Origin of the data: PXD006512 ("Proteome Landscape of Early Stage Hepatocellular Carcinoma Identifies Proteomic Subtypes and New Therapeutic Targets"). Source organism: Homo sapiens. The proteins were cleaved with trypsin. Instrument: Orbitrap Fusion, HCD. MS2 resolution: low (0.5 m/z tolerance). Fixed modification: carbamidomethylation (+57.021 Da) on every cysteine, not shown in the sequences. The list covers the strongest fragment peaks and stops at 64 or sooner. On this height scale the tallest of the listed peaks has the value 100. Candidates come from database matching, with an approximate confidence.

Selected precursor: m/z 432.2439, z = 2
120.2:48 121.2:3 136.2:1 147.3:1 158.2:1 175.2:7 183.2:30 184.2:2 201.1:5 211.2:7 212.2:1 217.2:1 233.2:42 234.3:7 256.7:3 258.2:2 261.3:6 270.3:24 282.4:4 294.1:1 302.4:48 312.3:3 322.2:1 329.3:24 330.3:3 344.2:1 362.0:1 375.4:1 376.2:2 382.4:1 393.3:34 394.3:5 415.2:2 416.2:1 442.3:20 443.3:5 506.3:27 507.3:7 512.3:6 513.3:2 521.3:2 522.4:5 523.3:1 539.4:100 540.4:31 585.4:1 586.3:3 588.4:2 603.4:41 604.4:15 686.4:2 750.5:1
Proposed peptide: LFPIAM[Oxidation]R (0.99)
PTMs: oxidation on M6
Calculated mass: 862.4735 Da
Explained intensity: 48%
Residues whose order the peaks leave open: L1-F2
Peaks accounted for: 120.2 -> immonium F | 175.2 -> y1 | 233.2 -> a2 | 261.3 -> b2 | 302.4 -> y5 2+ | 322.2 -> y2 | 376.2 -> y3-NH3 | 393.3 -> y3 | 394.3 -> y3 M+1 | 506.3 -> y4 | 507.3 -> y4 M+1 | 586.3 -> y5-NH3 | 603.4 -> y5 | 604.4 -> y5 M+1